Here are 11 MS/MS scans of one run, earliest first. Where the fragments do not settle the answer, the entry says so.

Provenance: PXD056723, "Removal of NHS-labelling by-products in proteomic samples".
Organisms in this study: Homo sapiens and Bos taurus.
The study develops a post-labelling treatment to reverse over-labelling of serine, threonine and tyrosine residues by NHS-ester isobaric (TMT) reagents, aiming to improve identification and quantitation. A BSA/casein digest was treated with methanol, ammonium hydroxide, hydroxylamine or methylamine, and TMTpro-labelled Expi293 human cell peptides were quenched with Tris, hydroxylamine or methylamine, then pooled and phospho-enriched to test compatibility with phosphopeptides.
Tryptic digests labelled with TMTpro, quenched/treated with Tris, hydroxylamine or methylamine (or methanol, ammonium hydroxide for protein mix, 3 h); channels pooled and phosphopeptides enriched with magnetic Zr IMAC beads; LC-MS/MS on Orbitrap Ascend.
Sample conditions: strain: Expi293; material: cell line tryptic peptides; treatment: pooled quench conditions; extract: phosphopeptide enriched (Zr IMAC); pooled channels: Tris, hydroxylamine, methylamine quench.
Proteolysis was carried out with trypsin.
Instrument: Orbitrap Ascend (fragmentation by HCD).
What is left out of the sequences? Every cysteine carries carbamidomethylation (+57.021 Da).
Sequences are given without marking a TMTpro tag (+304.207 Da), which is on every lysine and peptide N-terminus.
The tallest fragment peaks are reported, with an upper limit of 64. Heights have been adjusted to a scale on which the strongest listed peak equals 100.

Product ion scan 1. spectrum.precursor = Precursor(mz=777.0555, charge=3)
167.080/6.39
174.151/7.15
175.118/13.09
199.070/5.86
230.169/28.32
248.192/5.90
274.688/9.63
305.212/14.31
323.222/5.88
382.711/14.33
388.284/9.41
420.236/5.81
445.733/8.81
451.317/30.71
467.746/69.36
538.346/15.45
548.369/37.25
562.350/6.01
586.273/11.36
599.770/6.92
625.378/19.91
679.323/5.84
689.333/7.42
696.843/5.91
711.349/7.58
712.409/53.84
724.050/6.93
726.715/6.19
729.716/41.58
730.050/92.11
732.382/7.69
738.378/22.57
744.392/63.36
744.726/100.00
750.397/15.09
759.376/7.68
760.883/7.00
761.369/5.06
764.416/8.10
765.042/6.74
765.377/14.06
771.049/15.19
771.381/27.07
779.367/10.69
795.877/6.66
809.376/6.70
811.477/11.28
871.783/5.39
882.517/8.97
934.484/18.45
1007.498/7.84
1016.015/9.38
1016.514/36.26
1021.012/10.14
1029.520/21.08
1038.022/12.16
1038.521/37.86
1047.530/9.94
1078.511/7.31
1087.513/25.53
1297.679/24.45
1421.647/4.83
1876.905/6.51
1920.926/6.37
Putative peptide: TSRDTS[+79.9663]PSSGSAVSSSK
Probability correct: 95%
Other contenders: TSRDT[+79.9663]SPSSGSAVSSSK (prob. 5%)
Positional isomers that this scan does not fully resolve.
Mods: phosphorylation on S6
Elemental formula: C79[13C]14H160N23[15N]4O39P
Bond coverage: 8 of 16
Protein's organism: Homo sapiens
Precursor neutral mass: 2328.145 Da
Fragment assignments under the best match: whole tag at 305.212 | b4++ at 382.711 | y1+ at 451.317 | b6-H3PO4++ at 467.746 | y2+ at 538.346 | b8-H2O++ at 599.770 | y3+ at 625.378 | y4+ at 712.409 | prec-H3PO4+++ at 744.392 | prec-H3PO4+++ iso1 at 744.726 | b4+ at 764.416 | prec-H2O+++ at 771.049 | prec-H2O+++ iso1 at 771.381 | b13++ at 809.376 | y5+ at 811.477 | y6+ at 882.517 | b6-H3PO4+ at 934.484 | y11+ at 1297.679

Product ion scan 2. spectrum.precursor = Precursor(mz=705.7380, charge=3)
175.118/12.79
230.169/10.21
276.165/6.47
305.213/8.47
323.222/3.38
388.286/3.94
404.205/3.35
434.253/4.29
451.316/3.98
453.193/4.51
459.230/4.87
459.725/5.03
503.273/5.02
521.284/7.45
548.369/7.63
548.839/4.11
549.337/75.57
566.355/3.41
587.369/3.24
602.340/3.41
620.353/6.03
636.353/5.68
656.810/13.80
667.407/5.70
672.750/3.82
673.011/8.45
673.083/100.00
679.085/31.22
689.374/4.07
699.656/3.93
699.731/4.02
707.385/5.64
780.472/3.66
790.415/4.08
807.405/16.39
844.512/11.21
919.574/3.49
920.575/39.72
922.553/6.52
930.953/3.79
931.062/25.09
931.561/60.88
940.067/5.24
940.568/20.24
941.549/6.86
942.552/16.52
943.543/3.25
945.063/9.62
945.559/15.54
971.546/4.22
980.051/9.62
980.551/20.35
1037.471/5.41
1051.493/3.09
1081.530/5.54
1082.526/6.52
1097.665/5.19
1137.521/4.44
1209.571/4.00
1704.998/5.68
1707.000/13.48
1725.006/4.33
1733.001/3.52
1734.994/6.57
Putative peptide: GKGS[+79.9663]PRPQAPK
Probability correct: 90%
Other contenders: none
Mods: phosphorylation on S4
Elemental formula: C72[13C]21H159N20[15N]6O26P
Bond coverage: 4 of 10
Protein's organism: Homo sapiens
Precursor neutral mass: 2114.192 Da
Fragment assignments: whole tag at 305.213 | y1+ at 451.316 | y2+ at 548.369 | y7++ at 549.337 | b6-H3PO4++ at 587.369 | b6++ at 636.353 | prec-H3PO4+++ at 673.083 | prec-H2O+++ at 699.731 | y5+ at 844.512 | b4-H3PO4+ at 920.575 | y7+ at 1097.665

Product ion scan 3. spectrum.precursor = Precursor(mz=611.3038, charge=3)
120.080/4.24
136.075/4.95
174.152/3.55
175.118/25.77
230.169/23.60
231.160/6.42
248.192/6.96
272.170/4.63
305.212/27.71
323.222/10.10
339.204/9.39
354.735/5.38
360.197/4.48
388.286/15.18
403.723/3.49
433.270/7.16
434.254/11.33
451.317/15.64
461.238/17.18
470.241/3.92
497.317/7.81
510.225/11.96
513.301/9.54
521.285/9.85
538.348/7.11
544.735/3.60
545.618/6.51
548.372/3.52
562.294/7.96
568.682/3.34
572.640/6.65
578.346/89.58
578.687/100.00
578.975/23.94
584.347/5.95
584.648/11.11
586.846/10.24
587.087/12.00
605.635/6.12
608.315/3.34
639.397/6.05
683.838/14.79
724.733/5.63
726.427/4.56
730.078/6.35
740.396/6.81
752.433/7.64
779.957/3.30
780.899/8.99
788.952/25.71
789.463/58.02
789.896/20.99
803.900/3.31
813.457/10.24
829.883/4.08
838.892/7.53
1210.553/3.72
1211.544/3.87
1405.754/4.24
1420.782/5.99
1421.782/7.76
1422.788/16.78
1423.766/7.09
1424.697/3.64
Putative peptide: RFS[+79.9663]EDSSTSK
Probability correct: 90%
Other contenders: none
Mods: phosphorylation on S3
Elemental formula: C62[13C]14H125N16[15N]4O29P
Bond coverage: 6 of 9
Protein's organism: Homo sapiens
Precursor neutral mass: 1830.890 Da
Fragment assignments: imm. F at 120.080 | b1++ at 231.160 | whole tag at 305.212 | b3-H3PO4++ at 339.204 | b4-H3PO4++ at 403.723 | y1+ at 451.317 | b5-H3PO4++ at 461.238 | b5++ at 510.225 | y2+ at 538.348 | b6-H2O++ at 544.735 | prec-NH3+++ at 605.635 | y3+ at 639.397 | y4+ at 726.427 | y5+ at 813.457

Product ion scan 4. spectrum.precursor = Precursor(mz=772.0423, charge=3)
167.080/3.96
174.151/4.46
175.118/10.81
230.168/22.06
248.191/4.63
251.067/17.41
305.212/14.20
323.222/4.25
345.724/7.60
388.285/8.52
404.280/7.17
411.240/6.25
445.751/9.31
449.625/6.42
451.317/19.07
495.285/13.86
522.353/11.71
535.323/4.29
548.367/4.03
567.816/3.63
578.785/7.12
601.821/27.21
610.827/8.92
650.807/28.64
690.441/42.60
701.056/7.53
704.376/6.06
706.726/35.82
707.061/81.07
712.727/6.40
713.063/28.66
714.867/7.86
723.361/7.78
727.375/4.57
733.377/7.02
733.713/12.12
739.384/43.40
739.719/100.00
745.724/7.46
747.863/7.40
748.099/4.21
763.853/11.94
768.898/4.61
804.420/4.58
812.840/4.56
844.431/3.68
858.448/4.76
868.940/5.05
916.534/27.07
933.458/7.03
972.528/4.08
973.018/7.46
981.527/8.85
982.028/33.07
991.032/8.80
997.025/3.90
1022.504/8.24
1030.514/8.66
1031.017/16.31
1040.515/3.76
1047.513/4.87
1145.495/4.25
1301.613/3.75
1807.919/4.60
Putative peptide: VSSSRS[+79.9663]VS[+79.9663]GSPEPAAK
Probability correct: 55%
Other contenders: VSSSRS[+79.9663]VSGS[+79.9663]PEPAAK (prob. 30%)
Positional isomers that this scan does not fully resolve.
Precursor neutral mass: 2313.105 Da
Fragment assignments under the best match: whole tag at 305.212 | y4++ at 345.724 | b1+ at 404.280 | b5++ at 411.240 | b6-H3PO4++ at 445.751 | y1+ at 451.317 | b7-H3PO4++ at 495.285 | y2+ at 522.353 | b8-H3PO4++ at 578.785 | b10-H3PO4++ at 650.807 | y4+ at 690.441 | prec-H3PO4+++ at 739.384 | prec-H3PO4+++ iso1 at 739.719 | b12-H3PO4++ at 763.853 | b12++ at 812.840 | y6+ at 916.534

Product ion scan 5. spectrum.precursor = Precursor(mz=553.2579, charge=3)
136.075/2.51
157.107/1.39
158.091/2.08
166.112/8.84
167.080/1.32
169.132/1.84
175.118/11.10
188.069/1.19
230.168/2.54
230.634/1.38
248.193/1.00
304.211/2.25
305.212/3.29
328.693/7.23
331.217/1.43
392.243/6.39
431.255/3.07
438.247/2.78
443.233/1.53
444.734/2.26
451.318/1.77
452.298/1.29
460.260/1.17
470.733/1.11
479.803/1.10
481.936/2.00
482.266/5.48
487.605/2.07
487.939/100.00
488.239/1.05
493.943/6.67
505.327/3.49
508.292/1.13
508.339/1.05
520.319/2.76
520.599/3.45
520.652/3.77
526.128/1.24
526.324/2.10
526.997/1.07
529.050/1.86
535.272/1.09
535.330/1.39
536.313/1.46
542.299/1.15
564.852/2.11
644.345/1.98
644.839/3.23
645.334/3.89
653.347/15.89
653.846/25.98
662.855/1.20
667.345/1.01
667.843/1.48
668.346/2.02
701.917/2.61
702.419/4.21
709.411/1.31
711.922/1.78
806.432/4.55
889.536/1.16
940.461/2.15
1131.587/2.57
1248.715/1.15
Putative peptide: SLS[+79.9663]YS[+79.9663]PVERR
Probability correct: 85%
Other contenders: SLSY[+79.9663]S[+79.9663]PVERR (prob. 10%)
Positional isomers that this scan does not fully resolve.
Mods: phosphorylation on S3 and phosphorylation on S5
Elemental formula: C59[13C]7H111N17[15N]2O26P2
Bond coverage: 6 of 9
Protein's organism: Homo sapiens
Precursor neutral mass: 1656.752 Da
Fragment assignments under the best match: imm. Y at 136.075 | y1-H2O+ at 157.107 | y1-NH3+ at 158.091 | y2++ at 166.112 | y1+ at 175.118 | y3++ at 230.634 | whole tag at 305.212 | y5++ at 328.693 | y2+ at 331.217 | b1+ at 392.243 | y3-NH3+ at 443.233 | y7-H3PO4++ at 444.734 | y3+ at 460.260 | b2+ at 505.327 | prec-H3PO4+++ at 520.599 | y4-NH3+ at 542.299

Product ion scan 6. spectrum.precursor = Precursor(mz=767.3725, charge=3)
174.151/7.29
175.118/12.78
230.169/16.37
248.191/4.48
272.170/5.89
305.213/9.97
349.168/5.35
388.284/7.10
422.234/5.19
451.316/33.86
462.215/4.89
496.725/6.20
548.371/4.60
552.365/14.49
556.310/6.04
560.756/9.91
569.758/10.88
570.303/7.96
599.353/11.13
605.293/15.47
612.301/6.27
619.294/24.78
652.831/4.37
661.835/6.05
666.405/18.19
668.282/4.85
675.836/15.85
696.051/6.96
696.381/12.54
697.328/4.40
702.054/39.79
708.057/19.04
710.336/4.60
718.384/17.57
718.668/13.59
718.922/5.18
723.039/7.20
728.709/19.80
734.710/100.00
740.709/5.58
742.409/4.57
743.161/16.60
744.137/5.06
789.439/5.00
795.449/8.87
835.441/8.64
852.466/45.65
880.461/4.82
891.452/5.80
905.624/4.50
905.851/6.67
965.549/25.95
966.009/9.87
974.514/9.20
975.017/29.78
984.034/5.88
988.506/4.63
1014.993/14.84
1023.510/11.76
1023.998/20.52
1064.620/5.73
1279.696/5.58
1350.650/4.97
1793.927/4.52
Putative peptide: S[+79.9663]RS[+79.9663]PESQVIGENTK
Probability correct: 99%
Other contenders: none
Mods: phosphorylation on S1 and phosphorylation on S3
Elemental formula: C78[13C]14H158N22[15N]4O37P2
Bond coverage: 8 of 13
Precursor neutral mass: 2299.096 Da
Fragment assignments: whole tag at 305.213 | b3-H3PO4++ at 349.168 | y1+ at 451.316 | b5-H3PO4++ at 462.215 | y2+ at 552.365 | b7-H3PO4++ at 569.758 | b8-H3PO4++ at 619.294 | y3+ at 666.405 | b8++ at 668.282 | b9-H3PO4++ at 675.836 | b3-H3PO4+ at 697.328 | prec-H3PO4+++ at 734.710 | y4+ at 795.449 | y5-NH3+ at 835.441 | y5+ at 852.466 | y6+ at 965.549 | y7+ at 1064.620 | y9+ at 1279.696 | b9-H3PO4+ at 1350.650

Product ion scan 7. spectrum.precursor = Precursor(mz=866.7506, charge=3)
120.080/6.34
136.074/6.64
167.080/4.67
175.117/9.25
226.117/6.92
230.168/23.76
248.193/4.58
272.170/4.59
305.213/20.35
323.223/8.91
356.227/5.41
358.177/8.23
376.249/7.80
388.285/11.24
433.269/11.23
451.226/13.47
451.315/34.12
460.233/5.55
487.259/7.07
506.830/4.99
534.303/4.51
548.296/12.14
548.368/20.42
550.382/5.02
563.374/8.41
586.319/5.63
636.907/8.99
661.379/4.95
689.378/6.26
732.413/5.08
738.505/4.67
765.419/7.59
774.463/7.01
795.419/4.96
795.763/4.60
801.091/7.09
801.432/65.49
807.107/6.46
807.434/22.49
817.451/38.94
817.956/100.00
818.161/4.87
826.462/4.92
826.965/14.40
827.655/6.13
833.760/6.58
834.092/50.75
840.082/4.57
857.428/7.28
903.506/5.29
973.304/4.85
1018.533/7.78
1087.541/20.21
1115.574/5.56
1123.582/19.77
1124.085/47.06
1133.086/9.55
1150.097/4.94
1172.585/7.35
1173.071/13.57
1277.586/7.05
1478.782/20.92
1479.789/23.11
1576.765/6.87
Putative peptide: QAS[+79.9663]ES[+79.9663]EDDFIKEK
Probability correct: 90%
Other contenders: none
Mods: phosphorylation on S3 and phosphorylation on S5
Elemental formula: C88[13C]21H177N19[15N]6O42P2
Bond coverage: 5 of 12
Precursor neutral mass: 2597.230 Da
Fragment assignments: imm. F at 120.080 | whole tag at 305.213 | b1+ at 433.269 | y1+ at 451.315 | y3++ at 506.830 | y4++ at 563.374 | y5++ at 636.907 | prec-H3PO4+++ at 834.092

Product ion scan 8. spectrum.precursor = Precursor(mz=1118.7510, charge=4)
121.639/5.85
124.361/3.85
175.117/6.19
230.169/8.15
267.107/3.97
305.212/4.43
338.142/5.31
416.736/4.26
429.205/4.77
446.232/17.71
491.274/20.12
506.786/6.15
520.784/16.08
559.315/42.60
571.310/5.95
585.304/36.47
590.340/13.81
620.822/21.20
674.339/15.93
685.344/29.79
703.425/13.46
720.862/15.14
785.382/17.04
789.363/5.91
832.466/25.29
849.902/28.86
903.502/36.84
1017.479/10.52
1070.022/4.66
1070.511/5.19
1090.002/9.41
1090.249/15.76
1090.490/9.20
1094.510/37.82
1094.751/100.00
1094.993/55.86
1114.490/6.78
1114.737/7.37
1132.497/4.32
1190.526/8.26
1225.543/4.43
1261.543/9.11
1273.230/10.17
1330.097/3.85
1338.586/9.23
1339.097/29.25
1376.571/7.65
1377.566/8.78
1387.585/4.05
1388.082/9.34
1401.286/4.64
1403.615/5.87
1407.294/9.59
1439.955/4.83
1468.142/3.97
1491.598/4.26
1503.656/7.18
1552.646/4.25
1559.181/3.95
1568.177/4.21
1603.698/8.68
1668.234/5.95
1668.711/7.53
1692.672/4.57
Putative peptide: ADVLEAHEAEAEEPEAGKS[+79.9663]EAEDDEDEVDDLPSSR
Probability correct: 99%
Other contenders: none
Mods: phosphorylation on S19
Elemental formula: C169[13C]14H286N43[15N]4O80P
Bond coverage: 22 of 34
Protein's organism: Homo sapiens
Precursor neutral mass: 4470.975 Da
Fragment assignments: y1+ at 175.117 | internal HE at 267.107 | whole tag at 305.212 | internal EAH at 338.142 | y4-NH3+ at 429.205 | y4+ at 446.232 | b2+ at 491.274 | b7++ at 520.784 | y5+ at 559.315 | b8++ at 585.304 | b3+ at 590.340 | b9++ at 620.822 | y6+ at 674.339 | b10++ at 685.344 | b4+ at 703.425 | b11++ at 720.862 | b12++ at 785.382 | y7+ at 789.363 | b5+ at 832.466 | b13++ at 849.902 | b6+ at 903.502 | y9+ at 1017.479 | prec-NH3++++ at 1114.490 | prec-NH3++++ iso1 at 1114.737 | y10+ at 1132.497 | y20-H3PO4++ at 1225.543 | y11+ at 1261.543 | y22-H3PO4++ at 1338.586 | y12+ at 1376.571 | y12+ iso1 at 1377.566 | y22++ at 1387.585 | y22++ iso1 at 1388.082 | y13+ at 1491.598

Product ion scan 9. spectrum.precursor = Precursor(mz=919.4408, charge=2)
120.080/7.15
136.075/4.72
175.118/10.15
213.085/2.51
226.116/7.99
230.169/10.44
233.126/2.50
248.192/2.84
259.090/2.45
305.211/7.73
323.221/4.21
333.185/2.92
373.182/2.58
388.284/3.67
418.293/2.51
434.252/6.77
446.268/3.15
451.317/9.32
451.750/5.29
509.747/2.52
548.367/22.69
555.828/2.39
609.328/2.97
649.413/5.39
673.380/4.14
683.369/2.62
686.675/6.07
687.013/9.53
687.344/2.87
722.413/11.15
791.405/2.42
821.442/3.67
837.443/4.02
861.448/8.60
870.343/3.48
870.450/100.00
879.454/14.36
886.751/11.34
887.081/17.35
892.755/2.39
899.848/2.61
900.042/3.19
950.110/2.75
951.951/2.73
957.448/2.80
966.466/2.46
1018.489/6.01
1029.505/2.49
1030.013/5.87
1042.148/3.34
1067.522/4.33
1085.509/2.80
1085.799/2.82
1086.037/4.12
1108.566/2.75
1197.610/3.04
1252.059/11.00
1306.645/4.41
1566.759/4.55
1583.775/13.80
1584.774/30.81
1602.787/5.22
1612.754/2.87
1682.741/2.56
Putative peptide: ELGS[+79.9663]TEDIYLASR
Probability correct: 98%
Other contenders: none
Mods: phosphorylation on S4
Elemental formula: C70[13C]7H126N17[15N]2O30P
Bond coverage: 8 of 12
Protein's organism: Homo sapiens
Precursor neutral mass: 1836.867 Da
Fragment assignments: imm. Y at 136.075 | y1+ at 175.118 | whole tag at 305.211 | y3+ at 333.185 | b1+ at 434.252 | y4+ at 446.268 | y5+ at 609.328 | b4-H3PO4+ at 673.380 | y6+ at 722.413 | y7+ at 837.443 | prec-H3PO4++ at 870.450 | b7-H3PO4+ at 1018.489 | y9+ at 1067.522 | y12-H3PO4+ at 1306.645

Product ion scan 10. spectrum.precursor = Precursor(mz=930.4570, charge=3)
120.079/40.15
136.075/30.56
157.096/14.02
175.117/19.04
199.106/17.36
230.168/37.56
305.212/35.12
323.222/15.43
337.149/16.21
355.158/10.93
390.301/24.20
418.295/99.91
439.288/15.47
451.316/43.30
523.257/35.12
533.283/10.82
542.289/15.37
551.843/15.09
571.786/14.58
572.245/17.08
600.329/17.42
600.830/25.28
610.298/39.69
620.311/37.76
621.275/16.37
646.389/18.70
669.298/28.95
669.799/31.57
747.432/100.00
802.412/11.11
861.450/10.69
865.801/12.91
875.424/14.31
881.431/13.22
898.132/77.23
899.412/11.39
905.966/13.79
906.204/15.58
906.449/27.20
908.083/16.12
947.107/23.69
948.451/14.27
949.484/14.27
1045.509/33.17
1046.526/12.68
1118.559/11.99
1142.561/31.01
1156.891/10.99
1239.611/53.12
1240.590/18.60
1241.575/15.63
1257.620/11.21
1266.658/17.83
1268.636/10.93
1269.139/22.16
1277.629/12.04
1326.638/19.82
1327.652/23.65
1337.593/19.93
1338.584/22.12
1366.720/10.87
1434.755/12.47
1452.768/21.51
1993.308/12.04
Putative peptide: IPMTPTSSFVSPPPPTAS[+79.9663]PHSNR
Probability correct: 95%
Other contenders: none
Mods: phosphorylation on S18
Elemental formula: C114[13C]7H191N30[15N]2O39PS
Bond coverage: 8 of 22
Protein's organism: Homo sapiens
Precursor neutral mass: 2788.349 Da
Fragment assignments: imm. F at 120.079 | y1+ at 175.117 | internal TP at 199.106 | whole tag at 305.212 | a1+ at 390.301 | b1+ at 418.295 | y10-H3PO4++ at 523.257 | y11-H3PO4++ at 571.786 | y10++ at 572.245 | y5+ at 610.298 | y12-H3PO4++ at 620.311 | b3+ at 646.389 | y12++ at 669.298 | y12++ iso1 at 669.799 | b4+ at 747.432 | y9-H3PO4+ at 948.451 | y10-H3PO4+ at 1045.509 | y11-H3PO4+ at 1142.561 | y12-H3PO4+ at 1239.611 | b9+ at 1266.658 | y13-H3PO4+ at 1326.638 | y13-H3PO4+ iso1 at 1327.652 | y12+ at 1337.593 | b11-H2O+ at 1434.755 | b11+ at 1452.768

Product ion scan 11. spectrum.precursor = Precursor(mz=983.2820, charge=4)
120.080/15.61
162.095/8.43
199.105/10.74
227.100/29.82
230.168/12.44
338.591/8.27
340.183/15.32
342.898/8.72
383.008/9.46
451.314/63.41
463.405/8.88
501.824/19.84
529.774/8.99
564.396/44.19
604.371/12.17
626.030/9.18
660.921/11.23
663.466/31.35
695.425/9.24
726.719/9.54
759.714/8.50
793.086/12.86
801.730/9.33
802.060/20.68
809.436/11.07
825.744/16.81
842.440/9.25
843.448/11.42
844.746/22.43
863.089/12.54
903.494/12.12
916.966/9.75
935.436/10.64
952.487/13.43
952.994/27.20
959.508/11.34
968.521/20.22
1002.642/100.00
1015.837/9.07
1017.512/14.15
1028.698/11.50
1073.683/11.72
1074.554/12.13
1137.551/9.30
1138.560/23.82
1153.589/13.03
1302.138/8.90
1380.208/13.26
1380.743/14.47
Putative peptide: IKEEVLS[+79.9663]ESEAENQQAGAAALAPEIVIK
Probability correct: 80%
Other contenders: IKEEVLSES[+79.9663]EAENQQAGAAALAPEIVIK (prob. 10%)
Positional isomers that this scan does not fully resolve.
Protein's organism: Homo sapiens
Precursor neutral mass: 3929.099 Da
Fragment assignments under the best match: internal PE-CO at 199.105 | internal PE at 227.100 | internal PEI at 340.183 | y1+ at 451.314 | y6++ at 501.824 | y2+ at 564.396 | b5++ at 604.371 | b6++ at 660.921 | y3+ at 663.466 | b7-H3PO4++ at 695.425 | b9-H2O++ at 843.448 | b11-H3PO4++ at 903.494 | b10++ at 916.966 | b11++ at 952.487 | b11++ iso1 at 952.994 | y6+ at 1002.642 | y7+ at 1073.683 | b21-H3PO4++ at 1380.208